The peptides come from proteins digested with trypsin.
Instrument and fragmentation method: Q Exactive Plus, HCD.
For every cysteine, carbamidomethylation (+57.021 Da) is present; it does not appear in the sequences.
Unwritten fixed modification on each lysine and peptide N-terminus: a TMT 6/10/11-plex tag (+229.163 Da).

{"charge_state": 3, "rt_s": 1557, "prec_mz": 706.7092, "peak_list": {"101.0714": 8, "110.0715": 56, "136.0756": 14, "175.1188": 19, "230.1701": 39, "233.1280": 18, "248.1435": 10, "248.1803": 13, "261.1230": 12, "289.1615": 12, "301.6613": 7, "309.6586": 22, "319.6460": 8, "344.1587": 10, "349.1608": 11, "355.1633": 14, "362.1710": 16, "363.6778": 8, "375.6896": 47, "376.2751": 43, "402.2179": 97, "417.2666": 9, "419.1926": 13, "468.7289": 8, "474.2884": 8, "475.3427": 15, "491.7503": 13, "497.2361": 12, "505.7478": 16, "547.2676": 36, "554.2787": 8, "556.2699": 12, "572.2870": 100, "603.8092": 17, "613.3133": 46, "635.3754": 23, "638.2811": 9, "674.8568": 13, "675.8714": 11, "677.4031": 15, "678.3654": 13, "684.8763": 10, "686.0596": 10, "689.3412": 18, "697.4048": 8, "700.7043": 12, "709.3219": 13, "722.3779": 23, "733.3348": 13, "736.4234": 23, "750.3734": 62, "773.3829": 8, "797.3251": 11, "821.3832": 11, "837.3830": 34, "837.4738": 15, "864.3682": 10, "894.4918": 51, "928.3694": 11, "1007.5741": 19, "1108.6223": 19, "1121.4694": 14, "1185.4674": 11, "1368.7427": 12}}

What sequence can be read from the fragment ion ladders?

With a charge of 3+, the precursor at m/z 706.7092 amounts to 2117.106 Da as a neutral molecule.

Start at 19.018 (water plus a proton) and follow the y series from the C-terminus:
y1 376.2751: +357.2573 = K(+229.16)
y2 475.3427: +99.0676 = V
y3 635.3754: +160.0327 = C(+57.02)
y4 736.4234: +101.0480 = T
y5 837.4738: +101.0504 = T
y6 894.4918: +57.0180 = G
y7 1007.5741: +113.0823 = L/I
y8 1108.6223: +101.0482 = T
y10 1368.7427: +260.1204 = a gap that fits L/I + M(+15.99), or P + Y (order open)
Intact peptide (MH+) less the final y ion: 749.37 = residues left unassigned

Here is the b series, read from the N-terminus and starting from a proton (1.007):
b2 402.2179: +401.2106 = a gap that fits D + G, after taking off the terminal +229.16 (order open)
b4 613.3133: +211.0954 = a gap that fits N + P (order open)
b5 750.3734: +137.0601 = H

These steps get as far as {401.2106}{211.0954}H{260.1204}TLGTTCVK, leaving the gaps open. Any L could be I.

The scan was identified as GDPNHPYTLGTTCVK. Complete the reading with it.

[+229.1629]-GD weighs 401.211, for the gap of 401.2106.
PN weighs 211.096, for the gap of 211.0954.
PY weighs 260.116, for the gap of 260.1204.
Its calculated mass is 2117.098 Da, and the precursor gives 2117.106.

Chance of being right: 99%
What each peak is: 376.2751 (y1), 475.3427 (y2), 635.3754 (y3), 736.4234 (y4), 837.4738 (y5), 894.4918 (y6), 1007.5741 (y7), 1108.6223 (y8), 1368.7427 (y10), 684.8763 (y10^2), 402.2179 (b2), 613.3133 (b4), 750.3734 (b5), 375.6896 (b5^2), 505.7478 (b7^2), 556.2699 (b8^2), 675.8714 (y10-H2O^2), 497.2361 (b7-NH3^2), 547.2676 (b8-H2O^2), 603.8092 (b9-H2O^2), 722.3779 (a5), 700.7043 (precursor-H2O^3), 233.1280 (internal-PY-CO), 261.1230 (internal-PY), 344.1587 (internal-PYT-H2O), 349.1608 (internal-PNH), 362.1710 (internal-PYT), 110.0715 (Imm-H), 136.0756 (Imm-Y), 230.1701 (tag ion)